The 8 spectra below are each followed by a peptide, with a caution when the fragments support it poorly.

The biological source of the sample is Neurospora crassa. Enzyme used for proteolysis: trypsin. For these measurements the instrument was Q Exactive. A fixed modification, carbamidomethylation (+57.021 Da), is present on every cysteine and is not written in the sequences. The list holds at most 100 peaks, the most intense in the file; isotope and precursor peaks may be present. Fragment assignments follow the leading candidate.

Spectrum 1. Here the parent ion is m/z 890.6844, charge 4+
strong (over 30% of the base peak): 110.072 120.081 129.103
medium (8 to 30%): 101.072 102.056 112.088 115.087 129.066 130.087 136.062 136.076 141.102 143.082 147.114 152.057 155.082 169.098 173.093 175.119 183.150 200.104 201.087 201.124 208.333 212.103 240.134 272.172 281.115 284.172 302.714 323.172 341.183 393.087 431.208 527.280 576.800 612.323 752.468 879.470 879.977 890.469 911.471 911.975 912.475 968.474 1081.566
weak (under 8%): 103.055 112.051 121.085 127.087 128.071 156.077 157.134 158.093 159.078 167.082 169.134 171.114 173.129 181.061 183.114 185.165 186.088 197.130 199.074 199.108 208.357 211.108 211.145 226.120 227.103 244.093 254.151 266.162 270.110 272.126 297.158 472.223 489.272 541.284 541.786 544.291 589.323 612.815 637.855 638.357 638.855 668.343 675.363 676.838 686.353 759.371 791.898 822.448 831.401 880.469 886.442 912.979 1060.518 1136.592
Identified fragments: y1 147.11, y2 284.17, y3 431.21, y4 544.29, y7 886.44, y9 1136.59, y13^2 791.90, y16^2 911.47, b2 143.08, b3 272.13, y1-H2O 129.10, y1-NH3 130.09, y2-H2O 266.16, y7-CH4SO 822.45, y16-CH4SO^2 879.47, b10-H3PO4 968.47, b11-H3PO4 1081.57, b11-H3PO4^2 541.28, b12-H3PO4^2 576.80, b13-H3PO4^2 612.32, b14-H3PO4^2 676.84, a2 115.09, PAA internal 240.13, PAAT internal 341.18, PAATM internal 472.22, immonium E 102.06, immonium H 110.07, b11-H3PO4^2 iso1 541.79, y16-CH4SO^2 iso1 879.98, y16^2 iso1 911.98, y16^2 iso2 912.48, y16^2 iso3 912.98
First choice: AAEDGVDKLS[Phospho]IAAESSIPAATMLTHLDNIIM[Oxidation]HK at M+1
Reliability: 0.98
PTMs: phosphorylation on S10 and oxidation on M31
Bond coverage: 10 of 32
Protein match: Aspartate--tRNA ligase, cytoplasmic (NCU00915, Q7SFD2)
Stretches of unproven order: D4-I17, P18-A20, T21-T24, H25-L26, D27-I29

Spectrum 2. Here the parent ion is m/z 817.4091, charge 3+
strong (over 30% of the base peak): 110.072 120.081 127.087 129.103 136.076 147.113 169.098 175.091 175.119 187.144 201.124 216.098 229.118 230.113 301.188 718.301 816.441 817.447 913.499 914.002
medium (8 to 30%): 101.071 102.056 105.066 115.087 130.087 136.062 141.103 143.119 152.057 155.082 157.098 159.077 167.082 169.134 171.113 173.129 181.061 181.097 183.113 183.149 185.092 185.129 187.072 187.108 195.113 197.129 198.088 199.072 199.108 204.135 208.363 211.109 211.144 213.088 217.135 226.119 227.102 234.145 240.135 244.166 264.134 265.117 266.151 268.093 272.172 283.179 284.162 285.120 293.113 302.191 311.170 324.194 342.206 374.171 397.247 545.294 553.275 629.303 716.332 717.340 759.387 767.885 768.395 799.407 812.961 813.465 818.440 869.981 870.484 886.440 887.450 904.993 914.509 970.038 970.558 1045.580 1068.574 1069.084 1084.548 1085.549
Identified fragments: y1 175.12, y16^2 812.96, y17^2 869.98, y18^2 913.50, y19^2 970.04, b2 216.10, y5-NH3^2 264.13, y18-NH3^2 904.99, y21-H3PO4^2 1068.57, b2-H2O 198.09, b2-NH3 199.07, b3-H3PO4 285.12, immonium Q 101.07, y16^2 iso1 813.47, y17^2 iso1 870.48, y18^2 iso1 914.00, y18^2 iso2 914.51, y21-H3PO4^2 iso1 1069.08
First choice: SQS[Phospho]QLSNSSGLGISRPILSQPGR at M+1
Reliability: 0.90
PTMs: phosphorylation on S3
Bond coverage: 6 of 22
Protein match: Zinc finger PHD-type domain-containing protein (NCU06233, Q7SBS3)
Stretches of unproven order: S1-Q2, S3-Q4, S8-G22

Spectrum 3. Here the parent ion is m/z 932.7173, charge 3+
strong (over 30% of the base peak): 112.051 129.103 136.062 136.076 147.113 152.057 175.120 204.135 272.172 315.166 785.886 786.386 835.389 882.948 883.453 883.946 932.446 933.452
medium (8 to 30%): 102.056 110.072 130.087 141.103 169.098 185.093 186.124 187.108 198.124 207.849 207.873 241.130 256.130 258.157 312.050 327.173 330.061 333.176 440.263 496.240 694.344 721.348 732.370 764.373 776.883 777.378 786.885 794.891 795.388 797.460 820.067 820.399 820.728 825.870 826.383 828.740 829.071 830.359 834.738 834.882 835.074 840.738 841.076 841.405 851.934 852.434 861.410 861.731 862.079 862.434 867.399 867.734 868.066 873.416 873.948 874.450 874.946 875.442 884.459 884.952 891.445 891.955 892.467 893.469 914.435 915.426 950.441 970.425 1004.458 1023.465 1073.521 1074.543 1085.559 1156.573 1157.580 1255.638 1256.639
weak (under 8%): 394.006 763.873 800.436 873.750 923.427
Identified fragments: y1 147.11, y2 204.14, y3 333.18, y4 496.24, b2 258.16, b6 830.36, y1-H2O 129.10, y1-NH3 130.09, y2-H2O 186.12, y2-NH3 187.11, y3-H2O 315.17, y7-H3PO4 721.35, y8-H3PO4 835.39, b2-NH3 241.13, b3-H3PO4 327.17, b4-H3PO4 440.26, b6-H3PO4 732.37, b15-H3PO4^2 834.88, immonium E 102.06, immonium Y 136.08
First choice: TRS[Phospho]LYEAS[Phospho]PGGERTTPNGS[Phospho]VYEGK
Reliability: 0.65
Next best: TRS[Phospho]LYEASPGGERTT[Phospho]PNGS[Phospho]VYEGK (prob. 0.15); TRS[Phospho]LYEASPGGERT[Phospho]TPNGS[Phospho]VYEGK (prob. 0.05); none of these (prob. 0.15)
Localization is not certain.
Protein match: VASt domain-containing protein (NCU06999, V5IMX1)

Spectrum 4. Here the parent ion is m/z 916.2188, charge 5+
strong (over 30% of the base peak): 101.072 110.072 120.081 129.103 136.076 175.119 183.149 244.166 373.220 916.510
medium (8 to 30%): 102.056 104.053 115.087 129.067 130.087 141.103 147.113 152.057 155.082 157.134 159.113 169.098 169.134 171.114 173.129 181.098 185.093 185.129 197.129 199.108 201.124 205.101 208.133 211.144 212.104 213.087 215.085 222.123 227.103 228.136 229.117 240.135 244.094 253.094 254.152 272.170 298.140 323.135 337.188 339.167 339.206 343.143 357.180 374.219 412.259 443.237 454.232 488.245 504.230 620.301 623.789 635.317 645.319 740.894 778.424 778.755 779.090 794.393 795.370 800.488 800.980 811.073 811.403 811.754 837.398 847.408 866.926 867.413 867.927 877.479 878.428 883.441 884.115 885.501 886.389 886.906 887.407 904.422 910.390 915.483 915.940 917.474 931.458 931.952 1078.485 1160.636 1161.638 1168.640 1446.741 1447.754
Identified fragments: y1 175.12, y3 373.22, y4 488.25, y5 635.32, y7 847.41, y8 904.42, b2 253.09, PIQ internal 339.21, QLD internal 357.18, QLDP internal 454.23, immonium Q 101.07, immonium E 102.06, immonium H 110.07, immonium F 120.08, immonium Y 136.08
First choice: DHQLSHKASQETFISLVQLDPEPIQDLY[Phospho]QDDGPDFDPTR at M+2
Reliability: 0.25
Next best: DHQLS[Phospho]HKASQETFISLVQLDPEPIQDLYQDDGPDFDPTR at M+2 (prob. 0.05); none of these (prob. 0.70)
Localization is not certain.

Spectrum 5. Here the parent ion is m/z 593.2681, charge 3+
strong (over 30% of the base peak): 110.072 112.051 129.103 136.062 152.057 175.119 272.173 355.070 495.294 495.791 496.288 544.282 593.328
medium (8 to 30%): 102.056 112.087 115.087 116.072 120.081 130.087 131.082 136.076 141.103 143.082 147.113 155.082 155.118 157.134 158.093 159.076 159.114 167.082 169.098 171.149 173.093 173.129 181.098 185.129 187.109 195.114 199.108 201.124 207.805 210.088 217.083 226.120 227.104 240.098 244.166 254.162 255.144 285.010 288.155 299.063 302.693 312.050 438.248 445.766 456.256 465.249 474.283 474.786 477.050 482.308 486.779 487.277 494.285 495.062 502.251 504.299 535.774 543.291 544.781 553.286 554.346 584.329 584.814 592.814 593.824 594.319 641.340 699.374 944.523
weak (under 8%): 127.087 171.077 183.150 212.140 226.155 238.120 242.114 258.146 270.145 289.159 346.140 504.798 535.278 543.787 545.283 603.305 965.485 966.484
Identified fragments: -
First choice: no peptide assigned

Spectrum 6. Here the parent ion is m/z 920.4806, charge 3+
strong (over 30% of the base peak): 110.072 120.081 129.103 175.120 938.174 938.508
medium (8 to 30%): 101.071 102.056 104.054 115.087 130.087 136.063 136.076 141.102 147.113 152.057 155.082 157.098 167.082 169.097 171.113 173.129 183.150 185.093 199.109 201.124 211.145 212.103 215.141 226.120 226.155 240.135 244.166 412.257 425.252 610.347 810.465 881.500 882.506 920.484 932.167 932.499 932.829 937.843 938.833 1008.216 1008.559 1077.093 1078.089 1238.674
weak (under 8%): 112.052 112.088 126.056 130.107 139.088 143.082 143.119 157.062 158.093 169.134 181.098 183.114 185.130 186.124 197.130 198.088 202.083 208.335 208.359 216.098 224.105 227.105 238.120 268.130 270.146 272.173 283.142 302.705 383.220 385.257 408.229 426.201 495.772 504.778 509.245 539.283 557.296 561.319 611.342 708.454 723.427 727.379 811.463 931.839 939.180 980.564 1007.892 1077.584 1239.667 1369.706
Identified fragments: y1 175.12, y3 383.22, y6 610.35, y7 723.43, y8 810.47, y9 881.50, y10 980.56, y13 1238.67, y14 1369.71, y1-NH3 158.09, b2-NH3 240.14, b2-H2O^2 120.08, b4-H3PO4 425.25, b9-H2O^2 509.25, b10-H3PO4^2 504.78, b11-H3PO4^2 561.32, immonium Q 101.07, immonium M 104.05, immonium H 110.07, immonium R-NH3 112.09, y8 iso1 811.46, y9 iso1 882.51, y13 iso1 1239.67
First choice: KQS[Phospho]VPSINTALVAMGSNVASIGAVHAR at M+1
Reliability: 0.60
Next best: KQSVPS[Phospho]INTALVAMGSNVASIGAVHAR at M+1 (prob. 0.20); KQSVPSINT[Phospho]ALVAMGSNVASIGAVHAR at M+1 (prob. 0.05)
Localization is not certain.
Protein match: C2H2-type domain-containing protein (NCU09252, Q7SF58)

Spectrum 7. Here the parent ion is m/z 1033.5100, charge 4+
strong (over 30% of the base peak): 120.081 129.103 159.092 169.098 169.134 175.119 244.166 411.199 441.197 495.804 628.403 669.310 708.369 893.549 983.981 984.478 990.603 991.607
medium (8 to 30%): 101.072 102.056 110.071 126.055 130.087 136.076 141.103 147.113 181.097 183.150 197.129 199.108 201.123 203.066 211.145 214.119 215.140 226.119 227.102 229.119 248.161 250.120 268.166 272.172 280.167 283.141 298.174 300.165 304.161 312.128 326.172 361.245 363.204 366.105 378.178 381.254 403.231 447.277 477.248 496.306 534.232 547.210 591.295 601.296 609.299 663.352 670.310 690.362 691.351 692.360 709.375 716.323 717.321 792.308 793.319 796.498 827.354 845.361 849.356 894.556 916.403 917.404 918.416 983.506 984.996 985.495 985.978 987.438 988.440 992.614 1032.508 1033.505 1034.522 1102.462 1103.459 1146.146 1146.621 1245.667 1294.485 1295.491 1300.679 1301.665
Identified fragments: y1 147.11, y2 248.16, y3 361.25, y6 628.40, y8 796.50, y9 893.55, y9^2 447.28, y10 990.60, y10^2 495.80, b2 214.12, y1-H2O 129.10, y1-NH3 130.09, b3-H3PO4 283.14, b4-H3PO4 411.20, b6-H3PO4 609.30, b7-H3PO4 708.37, PAV internal 268.17, PTV-H2O internal 280.17, PTV internal 298.17, PVE internal 326.17, APPP internal 363.20, PST[Phospho] internal 366.11, PVED internal 441.20, PVEDLD internal 669.31, immonium Q 101.07, immonium E 102.06, immonium H 110.07, immonium F 120.08, y10^2 iso1 496.31, PVEDLD internal iso1 670.31, b7-H3PO4 iso1 709.38, y9 iso1 894.56, y10 iso1 991.61, y10 iso2 992.61
First choice: VNS[Phospho]QPTVPVEDLDPST[Phospho]PGPEPFSHPLVAAPPPAPAVITK at M+2
Reliability: 0.50
Next best: VNS[Phospho]QPTVPVEDLDPS[Phospho]TPGPEPFSHPLVAAPPPAPAVITK at M+2 (prob. 0.20); VNSQPT[Phospho]VPVEDLDPST[Phospho]PGPEPFSHPLVAAPPPAPAVITK at M+2 (prob. 0.10); none of these (prob. 0.20)
Localization is not certain.

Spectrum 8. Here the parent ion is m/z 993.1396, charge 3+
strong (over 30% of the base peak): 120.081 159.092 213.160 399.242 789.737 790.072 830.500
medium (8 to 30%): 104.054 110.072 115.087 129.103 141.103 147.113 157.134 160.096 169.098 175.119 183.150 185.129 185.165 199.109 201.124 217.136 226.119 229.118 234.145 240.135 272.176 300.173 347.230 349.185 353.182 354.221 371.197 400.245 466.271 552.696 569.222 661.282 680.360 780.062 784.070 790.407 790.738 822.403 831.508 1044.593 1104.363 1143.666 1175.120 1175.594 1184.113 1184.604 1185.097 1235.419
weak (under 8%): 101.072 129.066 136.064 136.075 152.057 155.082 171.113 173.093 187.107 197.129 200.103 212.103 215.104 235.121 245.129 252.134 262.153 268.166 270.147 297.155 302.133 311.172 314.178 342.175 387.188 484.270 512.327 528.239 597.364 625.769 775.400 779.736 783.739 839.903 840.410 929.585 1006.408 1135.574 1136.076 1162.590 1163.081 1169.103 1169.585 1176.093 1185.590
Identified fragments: y1 147.11, y2 234.15, y3 347.23, y8 830.50, y10 1044.59, y11 1143.67, b2 129.07, b10^2 552.70, b11 1235.42, y1-H2O 129.10, y5-H2O^2 272.18, b10-H3PO4 1006.41, b11-H3PO4^2 569.22, b12-H3PO4^2 625.77, b13-H3PO4^2 661.28, a2 101.07, PTA-H2O internal 252.13, PTA internal 270.15, SDV internal 302.13, ALSD internal 387.19, PTATII internal 597.36, immonium M 104.05, immonium F 120.08, y8 iso1 831.51
First choice: GADRMS[Phospho]SFGDMIALSDVVDVPTATIISK at M+1
Reliability: 0.55
Next best: GADRMSS[Phospho]FGDMIALSDVVDVPTATIISK at M+1 (prob. 0.45)
Localization is not certain.
Protein match: Bifunctional purine biosynthesis protein (ad-5, Q7SDI1)